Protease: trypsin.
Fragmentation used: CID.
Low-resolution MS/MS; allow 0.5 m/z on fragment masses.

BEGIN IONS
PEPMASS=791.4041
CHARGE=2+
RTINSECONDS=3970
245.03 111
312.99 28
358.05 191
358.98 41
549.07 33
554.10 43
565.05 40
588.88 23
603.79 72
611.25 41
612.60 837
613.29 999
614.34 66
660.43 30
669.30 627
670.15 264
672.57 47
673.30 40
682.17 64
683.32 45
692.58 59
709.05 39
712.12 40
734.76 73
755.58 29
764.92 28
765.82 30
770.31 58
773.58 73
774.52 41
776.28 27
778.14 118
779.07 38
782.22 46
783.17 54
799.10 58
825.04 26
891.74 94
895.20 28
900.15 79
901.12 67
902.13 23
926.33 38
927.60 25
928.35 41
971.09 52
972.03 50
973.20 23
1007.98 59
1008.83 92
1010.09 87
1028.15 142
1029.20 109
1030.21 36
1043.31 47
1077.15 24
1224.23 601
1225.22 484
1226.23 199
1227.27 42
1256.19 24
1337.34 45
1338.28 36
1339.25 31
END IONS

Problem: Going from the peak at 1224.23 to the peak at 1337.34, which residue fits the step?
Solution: It works out to 113.11, which fits leucine or isoleucine (L/I) (residue mass 113.08).

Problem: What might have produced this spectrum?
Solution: MILPVGATSFSEAMK (prob. 99%)

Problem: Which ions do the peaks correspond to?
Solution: 245.03 b2, 358.05 b3, 358.98 b3 M+1, 554.10 b5, 565.05 y5, 611.25 b6, 613.29 y12++, 669.30 y13++, 682.17 b7, 712.12 y6, 783.17 b8, 799.10 y7, 900.15 y8, 1010.09 y10-H2O, 1028.15 y10, 1029.20 y10 M+1, 1224.23 y12, 1225.22 y12 M+1, 1337.34 y13, 1338.28 y13 M+1

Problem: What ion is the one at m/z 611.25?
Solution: m/z 611.25 corresponds to b6, i.e. the first 6 residues (MILPVG), charge 1+.

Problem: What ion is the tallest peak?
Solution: m/z 613.29 is labelled y12++, which refers to the last 12 residues (PVGATSFSEAMK), charge 2+.

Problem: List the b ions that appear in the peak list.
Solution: b2, b3, b5, b6, b7 and b8.